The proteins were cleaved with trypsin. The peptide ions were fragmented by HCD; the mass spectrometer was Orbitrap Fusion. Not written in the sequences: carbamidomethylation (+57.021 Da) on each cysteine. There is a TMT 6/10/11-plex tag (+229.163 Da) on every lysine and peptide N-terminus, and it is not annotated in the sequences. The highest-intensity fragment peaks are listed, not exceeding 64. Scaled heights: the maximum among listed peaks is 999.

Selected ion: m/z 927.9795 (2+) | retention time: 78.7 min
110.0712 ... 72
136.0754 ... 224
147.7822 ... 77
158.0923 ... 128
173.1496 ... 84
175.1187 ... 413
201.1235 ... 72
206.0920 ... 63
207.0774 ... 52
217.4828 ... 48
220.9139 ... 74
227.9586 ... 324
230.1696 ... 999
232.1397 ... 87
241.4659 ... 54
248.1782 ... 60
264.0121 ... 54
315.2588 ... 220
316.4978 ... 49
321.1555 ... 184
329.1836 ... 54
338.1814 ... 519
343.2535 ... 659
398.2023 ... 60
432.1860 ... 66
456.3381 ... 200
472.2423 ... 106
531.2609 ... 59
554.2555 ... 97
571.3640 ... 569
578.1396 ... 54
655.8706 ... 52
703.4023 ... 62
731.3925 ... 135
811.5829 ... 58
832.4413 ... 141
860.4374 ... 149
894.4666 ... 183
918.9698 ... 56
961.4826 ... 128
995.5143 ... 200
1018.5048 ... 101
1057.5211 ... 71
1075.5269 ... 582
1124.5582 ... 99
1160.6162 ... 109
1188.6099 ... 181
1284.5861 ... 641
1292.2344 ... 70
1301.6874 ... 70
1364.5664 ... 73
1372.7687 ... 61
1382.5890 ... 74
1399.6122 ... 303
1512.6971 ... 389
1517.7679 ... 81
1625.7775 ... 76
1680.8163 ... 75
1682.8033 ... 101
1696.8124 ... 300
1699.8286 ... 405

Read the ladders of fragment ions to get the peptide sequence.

The precursor at m/z 927.9795 with charge 2+ has a neutral mass of 1853.944 Da.

The y series goes from the C-terminus, and its starting value is water plus a proton (19.018):
y1 175.1187: +156.1009 = R
y2 338.1814: +163.0627 = Y
y4 554.2555: +216.0741 = maybe D + T, or E + S; order not shown
y ion 894.4666: +340.2111 = a stretch of undetermined residues
y ion 995.5143: +101.0477 = T
y ion 1124.5582: +129.0439 = E
y ion 1284.5861: +160.0279 = C(+57.02)
y ion 1399.6122: +115.0261 = D
y ion 1512.6971: +113.0849 = L/I
What is left from the last y ion to MH+: 342.25 = L/I with the terminal +229.16

b-ion series, N-terminus onward, starting at 1.007 (a proton):
b1 343.2535: +342.2462 = L/I with the terminal +229.16
b2 456.3381: +113.0846 = L/I
b3 571.3640: +115.0259 = D
b4 731.3925: +160.0285 = C(+57.02)
b5 860.4374: +129.0449 = E
b6 961.4826: +101.0452 = T
b7 1018.5048: +57.0222 = G
b8 1075.5269: +57.0221 = G
b9 1188.6099: +113.0830 = L/I
b10 1301.6874: +113.0775 = L/I
b12 1517.7679: +216.0805 = maybe D + T, or E + S; order not shown
Gap between the last b ion and the whole peptide (MH+, less water): 319.17 = maybe R + Y; order not shown

The steps fix LLDCETGGLL<gap 216.0805>YR, where a mass stands for residues that they leave open. Mass does not tell L from I, so L stands for either.

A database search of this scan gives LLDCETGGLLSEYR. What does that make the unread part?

SE weighs 216.075, for the gap of 216.0805.
Calculated mass 1853.940 Da; observed 1853.944 Da.

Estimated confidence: 99%
Fragment annotation: 175.1187 = y1, 338.1814 = y2, 554.2555 = y4, 894.4666 = y8, 995.5143 = y9, 1124.5582 = y10, 1284.5861 = y11, 1399.6122 = y12, 1512.6971 = y13, 343.2535 = b1, 456.3381 = b2, 571.3640 = b3, 731.3925 = b4, 860.4374 = b5, 961.4826 = b6, 1018.5048 = b7, 1075.5269 = b8, 1188.6099 = b9, 1301.6874 = b10, 1517.7679 = b12, 158.0923 = y1-NH3, 321.1555 = y2-NH3, 1382.5890 = y12-NH3, 1057.5211 = b8-H2O, 315.2588 = a1, 703.4023 = a4, 832.4413 = a5, 1160.6162 = a9, 918.9698 = precursor-H2O^2+, 201.1235 = int. LS, 329.1836 = int. TGGL, 136.0754 = immonium Y, 230.1696 = cleaved tag